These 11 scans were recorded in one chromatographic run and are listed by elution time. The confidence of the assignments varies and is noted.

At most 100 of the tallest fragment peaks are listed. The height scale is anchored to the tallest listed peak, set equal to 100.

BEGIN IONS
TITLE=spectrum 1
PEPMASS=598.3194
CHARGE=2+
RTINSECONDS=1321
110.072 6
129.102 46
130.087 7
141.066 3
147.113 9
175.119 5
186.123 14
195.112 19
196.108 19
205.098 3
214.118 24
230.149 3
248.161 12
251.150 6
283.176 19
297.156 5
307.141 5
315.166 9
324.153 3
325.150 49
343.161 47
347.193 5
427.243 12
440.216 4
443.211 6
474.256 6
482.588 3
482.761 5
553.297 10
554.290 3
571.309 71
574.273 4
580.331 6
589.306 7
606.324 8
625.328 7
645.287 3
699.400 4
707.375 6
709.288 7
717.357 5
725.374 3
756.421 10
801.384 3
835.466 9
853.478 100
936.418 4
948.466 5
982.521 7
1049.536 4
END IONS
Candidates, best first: {"[Formyl]-GKEPGKPPETK": "85%"}
Modifications: formylation on the N-terminus
Cleavages seen: 8 of 10
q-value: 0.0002
Organism: Mus musculus
Precursor neutral mass: 1194.624 Da
Residues whose order the peaks leave open: G1-K2, P8-E9
Marked peaks: y(8) = 853.478, y(5) = 571.309, b(3)-H2O = 325.150, b(3) = 343.161, y(1)-H2O = 129.102, b(2) = 214.118, internal PGK = 283.176, b(2)-H2O = 196.108, internal PP = 195.112, a(2) = 186.123, y(8)^2 = 427.243, y(2) = 248.161, y(5)-H2O = 553.297, y(7) = 756.421, a(3) = 315.166, y(1) = 147.113, y(8)-H2O = 835.466, internal PGKPPE = 606.324, b(6) = 625.328, y(9) = 982.521, y(1)-NH3 = 130.087, y(4) = 474.256, y(9)-H2O^2 = 482.761, b(4) = 440.216, y(6) = 699.400, internal PPE = 324.153, y(2)-H2O = 230.149

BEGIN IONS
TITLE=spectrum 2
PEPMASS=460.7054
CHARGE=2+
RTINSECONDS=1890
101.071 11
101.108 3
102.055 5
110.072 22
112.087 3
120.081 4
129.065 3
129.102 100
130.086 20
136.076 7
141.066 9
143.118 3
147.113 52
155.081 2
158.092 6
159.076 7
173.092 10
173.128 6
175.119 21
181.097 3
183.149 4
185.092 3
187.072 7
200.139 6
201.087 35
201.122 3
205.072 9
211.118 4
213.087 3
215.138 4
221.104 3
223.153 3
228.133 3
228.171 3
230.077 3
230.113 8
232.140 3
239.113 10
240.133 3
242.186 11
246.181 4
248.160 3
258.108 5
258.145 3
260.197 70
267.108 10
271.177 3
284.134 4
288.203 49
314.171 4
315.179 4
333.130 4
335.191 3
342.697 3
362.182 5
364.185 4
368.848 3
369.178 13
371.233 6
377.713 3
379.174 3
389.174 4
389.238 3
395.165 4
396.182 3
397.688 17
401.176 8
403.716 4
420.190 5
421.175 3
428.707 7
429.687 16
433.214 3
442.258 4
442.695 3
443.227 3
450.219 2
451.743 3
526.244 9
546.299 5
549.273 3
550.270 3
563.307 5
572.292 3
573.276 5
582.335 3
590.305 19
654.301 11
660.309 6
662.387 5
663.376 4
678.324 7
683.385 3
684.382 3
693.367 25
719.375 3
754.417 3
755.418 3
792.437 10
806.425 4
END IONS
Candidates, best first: {"[Formyl]-THQFM[Oxidation]GR": "35%"}
Precursor neutral mass: 919.396 Da
Marked peaks: Imm-H = 110.072, y(1) = 175.119, y(5)-CH4SO = 590.305, y(5) = 654.301, Imm-Q = 101.071, b(2) = 267.108, a(2) = 239.113, y(4) = 526.244, precursor-CH4SO^2 = 428.707, y(1)-NH3 = 158.092, a(1) = 102.055, y(6)-CH4SO^2 = 364.185, y(3)-CH4SO = 315.179, Imm-F = 120.081, b(3) = 395.165, y(6)^2 = 396.182, Imm-R-NH3 = 112.087, y(2) = 232.140, y(3) = 379.174

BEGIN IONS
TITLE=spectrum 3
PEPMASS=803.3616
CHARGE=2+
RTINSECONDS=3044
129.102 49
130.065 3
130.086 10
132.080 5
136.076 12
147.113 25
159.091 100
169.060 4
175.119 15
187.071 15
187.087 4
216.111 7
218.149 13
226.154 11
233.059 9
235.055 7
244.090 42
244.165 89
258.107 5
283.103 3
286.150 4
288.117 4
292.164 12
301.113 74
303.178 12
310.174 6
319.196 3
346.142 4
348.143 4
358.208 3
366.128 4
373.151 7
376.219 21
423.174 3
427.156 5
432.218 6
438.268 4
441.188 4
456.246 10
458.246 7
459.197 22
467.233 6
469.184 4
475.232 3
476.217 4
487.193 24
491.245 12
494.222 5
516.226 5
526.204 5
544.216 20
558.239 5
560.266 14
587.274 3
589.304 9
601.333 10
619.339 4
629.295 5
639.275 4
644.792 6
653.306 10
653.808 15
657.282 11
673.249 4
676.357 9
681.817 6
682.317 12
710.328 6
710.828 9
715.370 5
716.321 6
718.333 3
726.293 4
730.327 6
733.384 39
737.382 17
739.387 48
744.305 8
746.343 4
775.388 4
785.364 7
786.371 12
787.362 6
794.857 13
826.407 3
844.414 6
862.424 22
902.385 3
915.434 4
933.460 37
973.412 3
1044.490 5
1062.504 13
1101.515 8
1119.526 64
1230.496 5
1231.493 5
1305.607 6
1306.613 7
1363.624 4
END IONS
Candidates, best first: {"[Formyl]-SAGGWGEAEGGKDGTAK": "85%"}
Modifications: formylation on the N-terminus
Cleavages seen: 15 of 16
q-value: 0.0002
Organism: Mus musculus
Precursor neutral mass: 1604.709 Da
Residues whose order the peaks leave open: S1-A2
Marked peaks: Imm-W = 159.091, b(4) = 301.113, y(12) = 1119.526, y(1)-H2O = 129.102, b(3) = 244.090, y(8) = 733.384, y(10) = 933.460, y(1) = 147.113, b(5) = 487.193, a(5) = 459.197, y(9) = 862.424, y(4) = 376.219, b(6) = 544.216, b(2) = 187.071, y(13)^2 isotope = 653.808, y(12)^2 = 560.266, y(11) = 1062.504, y(2) = 218.149, y(5) = 491.245, y(13)^2 = 653.306, y(1)-NH3 = 130.086, y(6)-H2O = 601.333, y(15)^2 isotope = 710.828, y(7) = 676.357, y(12)-H2O = 1101.515, y(13) isotope = 1306.613, internal WGE = 373.151, y(14)^2 = 681.817, y(13)-NH3^2 = 644.792, y(15)^2 = 710.328, y(13) = 1305.607, y(10)^2 = 467.233, y(9)-H2O = 844.414, y(11)-H2O = 1044.490, internal GEA = 258.107, b(12)^2 = 558.239, b(6)-H2O = 526.204, b(13) isotope = 1231.493, b(13) = 1230.496, y(8)-H2O = 715.370, b(2)-H2O = 169.060, y(6) = 619.339, b(5)-H2O = 469.184, b(7) = 673.249, y(4)-H2O = 358.208, y(3) = 319.196, b(4)-H2O = 283.103

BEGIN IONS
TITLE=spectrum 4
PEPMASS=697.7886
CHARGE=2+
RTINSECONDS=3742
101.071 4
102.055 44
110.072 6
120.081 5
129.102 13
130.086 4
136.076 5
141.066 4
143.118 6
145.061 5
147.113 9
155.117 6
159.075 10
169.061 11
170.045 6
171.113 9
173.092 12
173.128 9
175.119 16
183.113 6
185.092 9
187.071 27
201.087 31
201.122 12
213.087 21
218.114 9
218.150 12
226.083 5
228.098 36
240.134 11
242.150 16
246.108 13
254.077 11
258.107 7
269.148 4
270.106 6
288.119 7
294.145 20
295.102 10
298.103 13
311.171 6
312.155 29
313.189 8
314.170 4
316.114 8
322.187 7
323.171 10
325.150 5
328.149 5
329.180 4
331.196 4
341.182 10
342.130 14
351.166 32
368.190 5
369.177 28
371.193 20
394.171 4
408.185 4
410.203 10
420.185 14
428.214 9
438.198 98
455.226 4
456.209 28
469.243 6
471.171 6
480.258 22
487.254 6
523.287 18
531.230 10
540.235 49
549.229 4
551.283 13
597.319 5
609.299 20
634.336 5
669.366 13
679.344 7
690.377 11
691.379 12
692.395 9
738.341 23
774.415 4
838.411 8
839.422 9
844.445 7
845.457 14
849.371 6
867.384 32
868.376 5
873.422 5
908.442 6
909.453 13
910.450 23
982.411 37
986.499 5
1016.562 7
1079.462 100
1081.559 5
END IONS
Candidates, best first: {"[Formyl]-TGEPDEEEGTFR": "50%", "T[Formyl]GEPDEEEGTFR": "30%"}
Precursor neutral mass: 1393.563 Da
Marked peaks, taking the likeliest candidate: y(9) = 1079.462, y(9)^2 = 540.235, a(1) = 102.055, y(8) = 982.411, y(7) = 867.384, b(2) = 187.071, y(6) = 738.341, y(4) = 480.258, y(5) = 609.299, y(1) = 175.119, internal EPD = 342.130, b(3)-H2O = 298.103, b(2)-H2O = 169.061, y(9)-H2O^2 = 531.230, a(2) = 159.075, b(3) = 316.114, y(2) = 322.187, a(3) = 288.119, y(7)-H2O = 849.371, internal EPDE = 471.171, Imm-F = 120.081

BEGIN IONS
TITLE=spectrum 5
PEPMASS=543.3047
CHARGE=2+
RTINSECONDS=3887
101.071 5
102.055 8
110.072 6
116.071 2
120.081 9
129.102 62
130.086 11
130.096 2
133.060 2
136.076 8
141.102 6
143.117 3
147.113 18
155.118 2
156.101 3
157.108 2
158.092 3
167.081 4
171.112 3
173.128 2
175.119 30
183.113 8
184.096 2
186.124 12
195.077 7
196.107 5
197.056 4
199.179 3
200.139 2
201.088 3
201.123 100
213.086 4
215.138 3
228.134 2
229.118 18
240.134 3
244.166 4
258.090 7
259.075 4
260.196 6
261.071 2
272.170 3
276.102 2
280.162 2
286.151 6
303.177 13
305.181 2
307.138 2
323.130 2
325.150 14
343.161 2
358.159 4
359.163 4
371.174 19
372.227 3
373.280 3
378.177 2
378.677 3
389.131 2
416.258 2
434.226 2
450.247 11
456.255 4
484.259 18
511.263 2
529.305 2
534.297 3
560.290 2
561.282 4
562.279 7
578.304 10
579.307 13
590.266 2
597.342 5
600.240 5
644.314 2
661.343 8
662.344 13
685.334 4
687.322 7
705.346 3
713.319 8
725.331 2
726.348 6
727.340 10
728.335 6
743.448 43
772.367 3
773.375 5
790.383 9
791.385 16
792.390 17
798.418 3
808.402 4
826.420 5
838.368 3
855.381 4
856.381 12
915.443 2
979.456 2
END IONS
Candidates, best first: {"[Formyl]-EGKPC[Carbamidomethyl]IIIK": "50%"}
Precursor neutral mass: 1084.595 Da
Marked peaks: y(1)-H2O = 129.102, y(6) = 743.448, y(1) = 147.113, b(3)-H2O = 325.150, y(1)-NH3 = 130.086, Imm-E = 102.055, y(2) = 260.196, b(5) = 600.240, b(2)-H2O = 197.056, b(7)-H2O = 808.402, y(6)^2 = 372.227, y(3) = 373.280, precursor-H2O^2 = 534.297, b(3) = 343.161

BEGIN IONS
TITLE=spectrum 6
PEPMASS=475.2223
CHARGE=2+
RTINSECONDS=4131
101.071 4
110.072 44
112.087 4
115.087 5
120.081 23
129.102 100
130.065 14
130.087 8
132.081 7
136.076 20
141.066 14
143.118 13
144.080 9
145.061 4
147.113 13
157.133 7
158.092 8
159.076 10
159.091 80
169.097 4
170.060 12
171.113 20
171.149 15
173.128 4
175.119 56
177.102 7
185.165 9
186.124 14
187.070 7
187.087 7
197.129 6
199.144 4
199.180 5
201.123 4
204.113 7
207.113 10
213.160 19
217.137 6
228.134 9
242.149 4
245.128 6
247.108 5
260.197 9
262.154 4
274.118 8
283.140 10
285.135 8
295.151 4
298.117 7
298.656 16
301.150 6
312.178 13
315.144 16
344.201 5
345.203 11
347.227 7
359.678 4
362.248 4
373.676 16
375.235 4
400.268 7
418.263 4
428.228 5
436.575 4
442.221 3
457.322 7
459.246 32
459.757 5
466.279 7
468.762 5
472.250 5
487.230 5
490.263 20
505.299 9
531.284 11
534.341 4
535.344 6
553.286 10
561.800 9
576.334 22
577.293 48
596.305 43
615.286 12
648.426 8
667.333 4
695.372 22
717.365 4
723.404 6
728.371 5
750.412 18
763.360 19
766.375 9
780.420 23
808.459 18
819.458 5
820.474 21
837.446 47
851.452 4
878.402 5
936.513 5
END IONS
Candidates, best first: {"ADWSS[Formyl]LSR": "90%"}
Modifications: formylation on S5
Cleavages seen: 7 of 7
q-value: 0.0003
Precursor neutral mass: 948.430 Da
Residues whose order the peaks leave open: none
Marked peaks: Imm-W = 159.091, y(1) = 175.119, y(5) = 577.293, y(4) = 490.263, y(6)-NH3^2 = 373.676, a(2) = 159.076, y(1)-NH3 = 158.092, b(2) = 187.070, y(2)-NH3 = 245.128, y(7) = 878.402, y(4)-H2O = 472.250, Imm-R-NH3 = 112.087, y(2) = 262.154, y(3) = 375.235

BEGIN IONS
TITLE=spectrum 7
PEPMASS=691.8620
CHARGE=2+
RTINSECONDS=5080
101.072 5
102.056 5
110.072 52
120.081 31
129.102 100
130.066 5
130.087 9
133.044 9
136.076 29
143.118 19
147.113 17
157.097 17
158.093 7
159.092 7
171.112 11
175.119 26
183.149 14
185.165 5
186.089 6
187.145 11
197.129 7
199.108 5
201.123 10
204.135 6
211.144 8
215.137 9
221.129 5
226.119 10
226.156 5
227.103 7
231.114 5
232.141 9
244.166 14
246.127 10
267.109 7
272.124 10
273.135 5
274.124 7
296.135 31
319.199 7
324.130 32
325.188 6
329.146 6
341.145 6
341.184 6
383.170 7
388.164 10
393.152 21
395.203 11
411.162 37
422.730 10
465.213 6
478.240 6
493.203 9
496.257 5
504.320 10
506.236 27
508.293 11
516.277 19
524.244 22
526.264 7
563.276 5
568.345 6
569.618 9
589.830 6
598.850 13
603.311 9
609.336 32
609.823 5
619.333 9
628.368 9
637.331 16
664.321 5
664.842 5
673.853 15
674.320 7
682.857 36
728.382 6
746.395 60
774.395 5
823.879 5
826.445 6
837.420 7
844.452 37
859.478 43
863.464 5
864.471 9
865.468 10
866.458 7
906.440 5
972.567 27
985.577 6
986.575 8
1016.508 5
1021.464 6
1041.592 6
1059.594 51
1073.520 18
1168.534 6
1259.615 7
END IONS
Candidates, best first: no reliable match
Precursor neutral mass: 1381.709 Da

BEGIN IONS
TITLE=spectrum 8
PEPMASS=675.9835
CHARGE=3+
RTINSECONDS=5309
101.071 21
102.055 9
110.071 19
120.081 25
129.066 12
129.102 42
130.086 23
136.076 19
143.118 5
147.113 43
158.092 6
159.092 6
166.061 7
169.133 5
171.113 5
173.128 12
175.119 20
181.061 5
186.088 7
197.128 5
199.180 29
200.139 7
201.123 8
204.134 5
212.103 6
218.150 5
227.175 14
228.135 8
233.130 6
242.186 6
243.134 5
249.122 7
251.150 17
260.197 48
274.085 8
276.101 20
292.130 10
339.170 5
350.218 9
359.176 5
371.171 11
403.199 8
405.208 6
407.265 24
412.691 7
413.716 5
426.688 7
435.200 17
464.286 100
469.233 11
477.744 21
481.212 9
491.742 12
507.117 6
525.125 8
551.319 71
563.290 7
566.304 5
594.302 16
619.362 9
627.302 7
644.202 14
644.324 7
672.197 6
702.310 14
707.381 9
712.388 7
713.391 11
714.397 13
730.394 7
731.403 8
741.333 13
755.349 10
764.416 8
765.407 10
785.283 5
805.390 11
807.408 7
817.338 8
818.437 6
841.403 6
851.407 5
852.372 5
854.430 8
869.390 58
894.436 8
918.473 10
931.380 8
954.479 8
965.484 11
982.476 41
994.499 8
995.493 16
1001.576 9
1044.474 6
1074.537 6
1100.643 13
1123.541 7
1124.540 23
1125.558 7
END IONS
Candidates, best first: {"GAM[Oxidation]ITHQNIINDC[Trioxidation]SGFIK": "90%"}
Modifications: oxidation on M3 and trioxidation on C13
Cleavages seen: 13 of 17
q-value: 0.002
Organism: Mus musculus
Precursor neutral mass: 2024.929 Da
Residues whose order the peaks leave open: G1-A2, I4-Q7
Marked peaks: y(4) = 464.286, y(5) = 551.319, b(8) = 869.390, y(2) = 260.197, y(1) = 147.113, y(1)-H2O = 129.102, b(9) = 982.476, internal II-CO = 199.180, Imm-F = 120.081, y(3) = 407.265, y(1)-NH3 = 130.086, a(2) = 101.071, b(3) = 276.101, Imm-H = 110.071, b(8)^2 = 435.200, y(6) = 702.310, internal II = 227.175, b(9)^2 = 491.742, b(2) = 129.066, b(4)-H2O = 371.171, b(8)-CH4SO = 805.390, b(9)-CH4SO = 918.473, b(7) = 755.349, internal SGF = 292.130, internal THQN = 481.212, y(8) = 931.380, y(7) = 817.338, a(9) = 954.479, internal NI = 228.135, b(8)-NH3^2 = 426.688, internal NI-CO = 200.139, b(6)-CH4SO = 563.290, y(9) = 1044.474, b(3)-CH4SO = 212.103, y(2)-H2O = 242.186, a(8) = 841.403, y(3)^2 = 204.134, b(8)-NH3 = 852.372

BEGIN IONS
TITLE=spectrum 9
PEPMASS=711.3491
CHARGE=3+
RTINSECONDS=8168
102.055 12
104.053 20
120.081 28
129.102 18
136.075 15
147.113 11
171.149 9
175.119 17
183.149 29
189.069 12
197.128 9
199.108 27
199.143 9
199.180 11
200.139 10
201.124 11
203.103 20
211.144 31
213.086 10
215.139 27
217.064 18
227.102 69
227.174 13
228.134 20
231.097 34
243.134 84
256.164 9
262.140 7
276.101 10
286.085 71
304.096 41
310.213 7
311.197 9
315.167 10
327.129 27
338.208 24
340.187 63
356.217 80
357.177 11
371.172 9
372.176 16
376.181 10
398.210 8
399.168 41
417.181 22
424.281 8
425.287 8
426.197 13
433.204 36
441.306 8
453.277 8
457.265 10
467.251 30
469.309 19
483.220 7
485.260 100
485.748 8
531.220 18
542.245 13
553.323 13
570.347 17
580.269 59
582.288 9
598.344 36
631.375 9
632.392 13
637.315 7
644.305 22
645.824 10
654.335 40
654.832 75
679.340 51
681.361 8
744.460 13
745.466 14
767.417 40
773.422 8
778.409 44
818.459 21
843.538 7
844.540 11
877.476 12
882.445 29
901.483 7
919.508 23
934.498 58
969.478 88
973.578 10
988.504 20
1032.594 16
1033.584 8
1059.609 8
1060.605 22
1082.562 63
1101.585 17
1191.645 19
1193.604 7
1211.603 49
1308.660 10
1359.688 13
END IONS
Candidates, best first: {"[Formyl]-GMSLNLEPDNVGVVVFGNDK": "90%"}
Modifications: formylation on the N-terminus
Cleavages seen: 15 of 19
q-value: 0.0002
Organism: Mus musculus
Precursor neutral mass: 2131.025 Da
Residues whose order the peaks leave open: G1-M2, P8-V11
Marked peaks: b(3)-H2O = 286.085, internal LEP = 340.187, y(5) = 580.269, y(9) = 934.498, y(6) = 679.340, y(7) = 778.409, b(3) = 304.096, b(4)-H2O = 399.168, y(4) = 433.204, Imm-F = 120.081, internal PDN = 327.129, b(4) = 417.181, b(6) = 644.305, Imm-M = 104.053, b(2) = 217.064, y(1)-H2O = 129.102, b(5) = 531.220, internal PDNV = 426.197, y(13) = 1359.688, Imm-E = 102.055, a(2) = 189.069, y(8) = 877.476, y(1) = 147.113, internal NLE = 357.177, a(3) = 276.101, internal SLN = 315.167, y(3) = 376.181, internal PDNVGV = 582.288, internal VGV = 256.164, internal PDNVG = 483.220, y(2) = 262.140

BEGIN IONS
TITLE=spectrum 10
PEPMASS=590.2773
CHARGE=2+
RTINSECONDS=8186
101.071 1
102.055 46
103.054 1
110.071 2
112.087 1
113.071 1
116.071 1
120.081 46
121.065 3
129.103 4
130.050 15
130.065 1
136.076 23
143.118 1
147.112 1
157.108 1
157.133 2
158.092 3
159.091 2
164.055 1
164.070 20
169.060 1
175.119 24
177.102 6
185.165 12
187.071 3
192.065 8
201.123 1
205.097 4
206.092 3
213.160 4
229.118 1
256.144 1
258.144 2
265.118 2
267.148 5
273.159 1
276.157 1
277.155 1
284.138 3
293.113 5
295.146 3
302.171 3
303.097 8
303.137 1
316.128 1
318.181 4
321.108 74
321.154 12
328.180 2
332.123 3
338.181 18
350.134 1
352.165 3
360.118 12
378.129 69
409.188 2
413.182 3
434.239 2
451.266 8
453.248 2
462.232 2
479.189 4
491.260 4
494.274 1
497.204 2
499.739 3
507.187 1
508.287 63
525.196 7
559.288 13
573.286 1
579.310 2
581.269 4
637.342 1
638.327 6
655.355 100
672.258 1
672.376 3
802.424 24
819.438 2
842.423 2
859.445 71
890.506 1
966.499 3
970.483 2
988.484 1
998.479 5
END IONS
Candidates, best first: {"[Formyl]-YEGFFGLYR": "90%"}
Modifications: formylation on the N-terminus
Cleavages seen: 8 of 8
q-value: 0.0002
Precursor neutral mass: 1178.540 Da
Residues whose order the peaks leave open: none
Marked peaks: y(5) = 655.355, b(2) = 321.108, y(7) = 859.445, b(3) = 378.129, y(4) = 508.287, Imm-F = 120.081, Imm-E = 102.055, y(1) = 175.119, y(6) = 802.424, Imm-Y = 136.076, a(1) = 164.070, y(2) = 338.181, y(2)-NH3 = 321.154, b(3)-H2O = 360.118, b(2)-H2O = 303.097, b(1) = 192.065, y(3) = 451.266, b(4) = 525.196, internal GF-CO = 177.102, y(5)-NH3 = 638.327, a(2) = 293.113, internal FF-CO = 267.148, precursor-H2O^2 = 581.269, y(4)-NH3 = 491.260, internal GF = 205.097, internal FGL = 318.181, internal EG = 187.071, y(1)-NH3 = 158.092, internal FF = 295.146, internal GFF = 352.165, y(3)-NH3 = 434.239, y(7)-NH3 = 842.423, internal GFFG = 409.188, y(5)^2 = 328.180, y(8)-H2O = 970.483, a(4) = 497.204, Imm-R-NH3 = 112.087, internal EG-H2O = 169.060, b(4)-H2O = 507.187, internal LY = 277.155, y(8) = 988.484, a(3) = 350.134, y(1)-H2O = 157.108

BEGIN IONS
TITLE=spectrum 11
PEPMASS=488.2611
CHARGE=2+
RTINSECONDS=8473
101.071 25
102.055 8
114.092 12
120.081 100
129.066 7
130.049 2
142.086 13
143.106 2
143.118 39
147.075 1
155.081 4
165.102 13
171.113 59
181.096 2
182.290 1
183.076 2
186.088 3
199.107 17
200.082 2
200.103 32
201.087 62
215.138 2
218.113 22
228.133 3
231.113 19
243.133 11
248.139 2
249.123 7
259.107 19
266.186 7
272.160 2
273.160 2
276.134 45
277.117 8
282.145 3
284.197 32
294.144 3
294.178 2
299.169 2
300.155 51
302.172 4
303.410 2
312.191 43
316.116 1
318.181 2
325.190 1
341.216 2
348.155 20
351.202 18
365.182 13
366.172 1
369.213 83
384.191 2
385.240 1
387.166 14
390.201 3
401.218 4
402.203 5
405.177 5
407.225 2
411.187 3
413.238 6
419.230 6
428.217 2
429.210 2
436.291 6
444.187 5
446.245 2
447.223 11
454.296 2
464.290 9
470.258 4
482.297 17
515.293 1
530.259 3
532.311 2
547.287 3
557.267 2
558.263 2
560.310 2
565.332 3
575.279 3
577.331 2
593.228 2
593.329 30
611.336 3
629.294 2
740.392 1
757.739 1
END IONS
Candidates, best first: {"[Formyl]-LGLGLEFQA": "85%"}
Modifications: formylation on the N-terminus
Cleavages seen: 7 of 8
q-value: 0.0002
Organism: Mus musculus
Precursor neutral mass: 974.508 Da
Residues whose order the peaks leave open: Q8-A9
Marked peaks: Imm-F = 120.081, b(4) = 369.213, y(2)-NH3 = 201.087, a(2) = 171.113, internal GLE = 300.155, internal FQ = 276.134, b(3) = 312.191, a(3) = 284.197, y(2)-H2O = 200.103, b(6)-H2O = 593.329, Imm-Q = 101.071, y(2) = 218.113, y(3)-NH3 = 348.155, internal EF-H2O = 259.107, b(4)-H2O = 351.202, b(2) = 199.107, b(5) = 482.297, internal EFQ-H2O = 387.166, y(3) = 365.182, b(1) = 142.086, a(1) = 114.092, internal LE = 243.133, internal GLEF = 447.223, b(5)-H2O = 464.290, Imm-E = 102.055, internal EF = 277.117, internal EF-CO = 249.123, internal LGLE = 413.238, internal EFQ = 405.177, b(6) = 611.336, internal GLE-H2O = 282.145, internal LEF = 390.201, internal GLG = 228.133, internal LE-CO = 215.138, b(2)-H2O = 181.096, internal FQ-CO = 248.139, a(4) = 341.216, b(3)-H2O = 294.178, b(7)-H2O = 740.392

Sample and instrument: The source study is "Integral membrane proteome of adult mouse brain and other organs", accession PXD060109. Organism of origin: Mus musculus. Experimental condition: genotype: wild type; material: skeletal muscle; extract: integral membrane fraction (carbonate-extracted); time: adult. Proteolysis: trypsin.